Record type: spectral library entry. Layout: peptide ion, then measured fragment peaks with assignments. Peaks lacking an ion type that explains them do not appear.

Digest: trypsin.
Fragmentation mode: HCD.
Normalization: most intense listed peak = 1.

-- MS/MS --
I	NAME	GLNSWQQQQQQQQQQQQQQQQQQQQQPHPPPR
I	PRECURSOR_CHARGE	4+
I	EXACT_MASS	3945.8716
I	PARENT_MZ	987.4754
m/z (Th) | INTENSITY | label
171.113 | 0.100 | b2
272.171 | 0.100 | y2
285.155 | 0.131 | b3
369.223 | 0.223 | y3
385.183 | 0.289 | int. QQQ
466.276 | 1.000 | y4
513.241 | 0.168 | int. QQQQ
530.268 | 0.099 | a5
540.255 | 0.149 | b5-H2O
558.266 | 0.104 | b5
686.324 | 0.149 | b6
700.387 | 0.292 | y6
917.116 | 0.108 | y22^3+
926.964 | 0.113 | y15^2+
927.463 | 0.175 | y15^2+ isotope
942.443 | 0.142 | b8
959.804 | 0.096 | y23^3+
982.977 | 0.147 | parent-H2O^4+
983.220 | 0.127 | parent-NH3^4+
983.470 | 0.438 | parent-NH3^4+ isotope
983.716 | 0.324 | parent-NH3^4+ 2nd isotope
990.991 | 0.181 | y16^2+
1055.013 | 0.220 | y17^2+
1070.500 | 0.140 | b9
1119.045 | 0.138 | y18^2+
1119.551 | 0.283 | y18^2+ isotope
1130.545 | 0.097 | y27^3+
1183.076 | 0.138 | y19^2+
1183.575 | 0.236 | y19^2+ isotope
1326.616 | 0.096 | b11
Confidence in the match: very high, 99%